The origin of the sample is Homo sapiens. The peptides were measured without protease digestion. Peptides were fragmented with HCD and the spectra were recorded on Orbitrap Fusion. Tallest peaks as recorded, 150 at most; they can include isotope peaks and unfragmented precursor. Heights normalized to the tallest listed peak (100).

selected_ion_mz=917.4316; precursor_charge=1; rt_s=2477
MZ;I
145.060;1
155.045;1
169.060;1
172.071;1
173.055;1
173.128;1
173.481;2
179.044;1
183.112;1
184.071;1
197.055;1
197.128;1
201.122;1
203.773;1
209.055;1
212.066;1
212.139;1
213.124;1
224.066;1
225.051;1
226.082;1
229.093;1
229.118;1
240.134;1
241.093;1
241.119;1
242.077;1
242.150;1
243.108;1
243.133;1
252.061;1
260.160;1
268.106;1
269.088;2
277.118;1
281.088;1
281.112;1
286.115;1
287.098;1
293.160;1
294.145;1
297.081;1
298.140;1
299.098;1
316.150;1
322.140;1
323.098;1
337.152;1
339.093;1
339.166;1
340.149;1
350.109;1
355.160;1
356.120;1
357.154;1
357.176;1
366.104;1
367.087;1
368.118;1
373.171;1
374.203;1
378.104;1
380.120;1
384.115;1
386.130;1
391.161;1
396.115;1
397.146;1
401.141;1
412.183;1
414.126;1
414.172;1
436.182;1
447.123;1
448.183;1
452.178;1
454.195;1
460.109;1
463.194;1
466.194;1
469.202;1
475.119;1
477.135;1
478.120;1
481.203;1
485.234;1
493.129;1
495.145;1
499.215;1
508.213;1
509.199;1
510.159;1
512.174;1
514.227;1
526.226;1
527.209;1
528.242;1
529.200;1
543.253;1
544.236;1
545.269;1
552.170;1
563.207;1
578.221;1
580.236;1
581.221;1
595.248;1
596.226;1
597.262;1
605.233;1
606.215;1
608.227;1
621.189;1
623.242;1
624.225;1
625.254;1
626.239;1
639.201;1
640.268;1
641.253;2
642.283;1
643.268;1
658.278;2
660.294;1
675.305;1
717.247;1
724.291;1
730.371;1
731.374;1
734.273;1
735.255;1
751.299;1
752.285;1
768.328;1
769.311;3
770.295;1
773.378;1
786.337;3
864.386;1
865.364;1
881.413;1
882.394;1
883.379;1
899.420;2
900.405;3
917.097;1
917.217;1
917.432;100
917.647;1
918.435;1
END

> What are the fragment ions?
145.060: b2
242.150: y2-H2O
260.160: y2
286.115: GNN internal
287.098: DGN internal
298.140: SID-H2O internal
316.150: SID internal
355.160: b4-H2O
357.154: NNQ internal
373.171: b4
374.203: y3
401.141: DGNN internal
412.183: b5-H2O
414.172: GNNQ internal
526.226: b6-H2O
527.209: b6-NH3
528.242: y5-NH3
544.236: b6
545.269: y5
640.268: b7-H2O
641.253: b7-NH3
642.283: y6-H2O
643.268: y6-NH3
658.278: b7
660.294: y6
768.328: b8-H2O
769.311: b8-NH3
773.378: y7
786.337: b8
899.420: prec-H2O
900.405: prec-NH3
917.432: prec
918.435: prec isotope

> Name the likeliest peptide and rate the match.
GSIDGNNQL, very strong